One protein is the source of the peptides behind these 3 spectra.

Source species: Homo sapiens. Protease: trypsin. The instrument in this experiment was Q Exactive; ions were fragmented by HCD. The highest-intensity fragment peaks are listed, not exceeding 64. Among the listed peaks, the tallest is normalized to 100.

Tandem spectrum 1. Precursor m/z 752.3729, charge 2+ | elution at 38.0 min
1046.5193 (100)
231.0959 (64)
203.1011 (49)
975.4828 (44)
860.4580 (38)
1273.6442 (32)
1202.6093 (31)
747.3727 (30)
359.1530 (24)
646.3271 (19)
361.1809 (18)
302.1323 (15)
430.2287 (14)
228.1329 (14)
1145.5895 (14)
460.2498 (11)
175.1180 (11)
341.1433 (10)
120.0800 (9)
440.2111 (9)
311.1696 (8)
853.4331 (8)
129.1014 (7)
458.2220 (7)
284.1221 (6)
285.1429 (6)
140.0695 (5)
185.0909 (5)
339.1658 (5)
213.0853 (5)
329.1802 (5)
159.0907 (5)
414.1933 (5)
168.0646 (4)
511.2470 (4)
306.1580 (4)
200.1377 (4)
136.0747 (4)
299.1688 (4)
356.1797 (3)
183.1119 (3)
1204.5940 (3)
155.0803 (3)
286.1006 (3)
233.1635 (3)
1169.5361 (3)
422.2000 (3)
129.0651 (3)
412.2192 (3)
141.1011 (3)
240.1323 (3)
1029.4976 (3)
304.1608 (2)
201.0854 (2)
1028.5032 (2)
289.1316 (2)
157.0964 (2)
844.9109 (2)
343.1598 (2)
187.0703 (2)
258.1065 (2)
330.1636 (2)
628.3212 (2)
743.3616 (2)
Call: TEAGVADLTWVGER (near certain)
Explained peaks: y1 at 175.1180, y2 at 304.1608, y3 at 361.1809, y4 at 460.2498, y5 at 646.3271, y6 at 747.3727, y7 at 860.4580, y8 at 975.4828, y9 at 1046.5193, y10 at 1145.5895, y11 at 1202.6093, y12 at 1273.6442, b2 at 231.0959, b3 at 302.1323, b4 at 359.1530, b5 at 458.2220, y5-H2O at 628.3212, y9-H2O at 1028.5032, y9-NH3 at 1029.4976, b2-H2O at 213.0853, b3-H2O at 284.1221, b4-H2O at 341.1433, b5-H2O at 440.2111, b6-H2O at 511.2470, a2 at 203.1011, a5 at 430.2287, precursor-H2O 2+ at 743.3616, internal AG at 129.0651, internal GV-CO at 129.1014, internal GV at 157.0964, internal AD at 187.0703, internal EA at 201.0854, internal AGV at 228.1329, internal EAG at 258.1065, internal AGVA at 299.1688, internal DLT at 330.1636, internal GVAD at 343.1598, imm(W) at 159.0907

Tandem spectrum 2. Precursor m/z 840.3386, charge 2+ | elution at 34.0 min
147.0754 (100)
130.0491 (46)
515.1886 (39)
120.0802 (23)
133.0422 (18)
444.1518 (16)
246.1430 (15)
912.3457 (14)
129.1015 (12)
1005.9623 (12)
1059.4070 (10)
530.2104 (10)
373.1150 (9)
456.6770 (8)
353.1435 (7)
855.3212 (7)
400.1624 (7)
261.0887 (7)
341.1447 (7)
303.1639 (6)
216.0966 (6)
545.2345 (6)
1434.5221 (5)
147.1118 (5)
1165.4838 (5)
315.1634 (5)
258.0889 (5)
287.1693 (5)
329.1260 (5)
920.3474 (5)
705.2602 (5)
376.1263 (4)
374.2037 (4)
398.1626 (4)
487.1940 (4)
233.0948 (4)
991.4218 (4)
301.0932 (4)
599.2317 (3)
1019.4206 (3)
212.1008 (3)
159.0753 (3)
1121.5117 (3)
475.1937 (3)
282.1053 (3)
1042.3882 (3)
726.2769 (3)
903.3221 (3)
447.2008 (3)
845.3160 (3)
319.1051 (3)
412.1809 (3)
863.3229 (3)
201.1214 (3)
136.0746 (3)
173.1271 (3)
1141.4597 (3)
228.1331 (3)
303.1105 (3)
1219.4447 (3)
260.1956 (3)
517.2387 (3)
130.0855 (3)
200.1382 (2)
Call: DPC[Carbamidomethyl]AAPNEGFC[Carbamidomethyl]SAGVQ (near certain)
Explained peaks: y1 at 147.0754, y2 at 246.1430, y3 at 303.1639, y4 at 374.2037, y11 at 1165.4838, b3 at 373.1150, b4 at 444.1518, b5 at 515.1886, b7 at 726.2769, b8 at 855.3212, b9 at 912.3457, b10 at 1059.4070, b11 at 1219.4447, b14 at 1434.5221, y1-NH3 at 130.0491, y2-H2O at 228.1331, b10-NH3 at 1042.3882, a5 at 487.1940, internal SA at 159.0753, internal PN at 212.1008, internal SAG at 216.0966, internal PC[Carbamidomethyl] at 258.0889, internal C[Carbamidomethyl]SA-H2O at 301.0932, internal C[Carbamidomethyl]AA at 303.1105, internal SAGV at 315.1634, internal C[Carbamidomethyl]SA at 319.1051, internal PC[Carbamidomethyl]A at 329.1260, internal PNE at 341.1447, internal C[Carbamidomethyl]SAG at 376.1263, internal PNEG at 398.1626, internal PC[Carbamidomethyl]AA at 400.1624, internal APNE at 412.1809, internal PNEGF at 545.2345, internal PNEGFC[Carbamidomethyl] at 705.2602, imm(F) at 120.0802, imm(C(cam)) at 133.0422

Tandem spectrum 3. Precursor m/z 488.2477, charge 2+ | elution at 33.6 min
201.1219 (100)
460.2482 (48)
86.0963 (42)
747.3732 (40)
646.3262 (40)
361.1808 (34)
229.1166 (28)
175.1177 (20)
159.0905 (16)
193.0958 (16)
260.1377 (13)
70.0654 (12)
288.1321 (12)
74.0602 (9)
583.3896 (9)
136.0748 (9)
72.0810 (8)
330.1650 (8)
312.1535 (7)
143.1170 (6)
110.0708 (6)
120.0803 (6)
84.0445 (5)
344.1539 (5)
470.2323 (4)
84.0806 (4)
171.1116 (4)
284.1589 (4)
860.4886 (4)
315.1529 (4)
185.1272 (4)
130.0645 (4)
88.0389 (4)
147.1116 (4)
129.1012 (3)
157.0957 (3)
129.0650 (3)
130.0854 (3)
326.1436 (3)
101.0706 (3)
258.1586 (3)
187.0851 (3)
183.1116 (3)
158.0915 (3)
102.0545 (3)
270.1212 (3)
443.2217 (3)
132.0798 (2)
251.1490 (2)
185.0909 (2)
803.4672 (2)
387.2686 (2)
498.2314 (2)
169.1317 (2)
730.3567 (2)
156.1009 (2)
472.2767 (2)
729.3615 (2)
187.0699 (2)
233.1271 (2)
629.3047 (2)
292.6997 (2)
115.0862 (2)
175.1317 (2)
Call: DLTWVGER (near certain)
Explained peaks: y1 at 175.1177, y3 at 361.1808, y4 at 460.2482, y5 at 646.3262, y6 at 747.3732, b2 at 229.1166, b3 at 330.1650, y1-NH3 at 158.0915, y3-NH3 at 344.1539, y4-NH3 at 443.2217, y5-NH3 at 629.3047, y5-NH3 2+ at 315.1529, y6-H2O at 729.3615, b3-H2O at 312.1535, b4-H2O at 498.2314, a1 at 88.0389, a2 at 201.1219, internal VG-CO at 129.1012, internal VG at 157.0957, internal GE at 187.0699, internal TW-CO at 260.1377, internal TW-H2O at 270.1212, internal TW at 288.1321, imm(V) at 72.0810, imm(T) at 74.0602, imm(E-H2O) at 84.0445, imm(L/I) at 86.0963, imm(E) at 102.0545, imm(W) at 159.0905

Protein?
Methylosome protein WDR77 (WDR77, Q9BQA1).

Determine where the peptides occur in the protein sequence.
DPCAAPNEGFCSAGVQ (63-78), TEAGVADLTWVGER (79-92), DLTWVGER (85-92).

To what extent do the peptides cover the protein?
Covered: 30 of 342 residues = 9%.